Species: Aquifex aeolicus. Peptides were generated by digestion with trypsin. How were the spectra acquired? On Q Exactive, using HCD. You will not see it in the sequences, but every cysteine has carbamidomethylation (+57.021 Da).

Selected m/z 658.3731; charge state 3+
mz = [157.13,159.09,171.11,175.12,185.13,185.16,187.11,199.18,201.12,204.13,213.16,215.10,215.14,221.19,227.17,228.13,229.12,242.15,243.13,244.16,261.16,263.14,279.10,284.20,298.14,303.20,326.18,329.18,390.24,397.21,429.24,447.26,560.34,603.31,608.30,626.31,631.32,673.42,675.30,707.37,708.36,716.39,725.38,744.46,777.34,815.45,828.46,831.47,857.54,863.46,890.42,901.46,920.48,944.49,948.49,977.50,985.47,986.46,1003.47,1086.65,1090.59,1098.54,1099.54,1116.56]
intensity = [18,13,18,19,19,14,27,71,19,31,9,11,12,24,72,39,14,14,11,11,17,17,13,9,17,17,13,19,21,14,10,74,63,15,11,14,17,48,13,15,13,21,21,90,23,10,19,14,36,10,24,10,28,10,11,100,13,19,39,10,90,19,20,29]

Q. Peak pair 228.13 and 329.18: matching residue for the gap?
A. Delta = 101.05; match: threonine (T) (residue mass 101.05).

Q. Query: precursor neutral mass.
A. 1972.097 Da, which is the difference m/z − 1.00728 multiplied by 3.

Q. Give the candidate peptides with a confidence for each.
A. LNTPAEVYDLLALIGSVGK (confidence 0.99)

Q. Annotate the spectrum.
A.
| m/z | ion |
|---|---|
| 744.46 | y8 |
| 447.26 | y5 |
| 560.34 | y6 |
| 673.42 | y7 |
| 228.13 | b2 |
| 1003.47 | b9 |
| 857.54 | y9 |
| 204.13 | y2 |
| 1116.56 | b10 |
| 187.11 | y2-NH3 |
| 390.24 | y4 |
| 725.38 | b7 |
| 1099.54 | b10-H2O isotope |
| 201.12 | int. EV-CO |
| 185.13 | int. LA |
| 1098.54 | b10-H2O |
| 329.18 | b3 |
| 157.13 | int. LA-CO |
| 171.11 | int. IG |
| 263.14 | int. VY |
| 303.20 | y3 |
| 298.14 | int. PAE |
| 707.37 | b7-H2O |
| 626.31 | b6 |
| 397.21 | int. PAEV |
| 229.12 | int. EV |
| 985.47 | b9-H2O |
| 279.10 | int. YD |
| 675.30 | int. PAEVYD |
| 708.36 | b7-NH3 |
| 608.30 | b6-H2O |
| 429.24 | y5-H2O |
| 284.20 | int. LIG |
Probable second peptide in the scan: LIIGGFIEEGLR, 2+, precursor 658.88. Ions: y1 175.12, b2 227.17, y5 603.31, y6 716.39, y7 863.46, y8 920.48, y9 977.50, y10 1090.59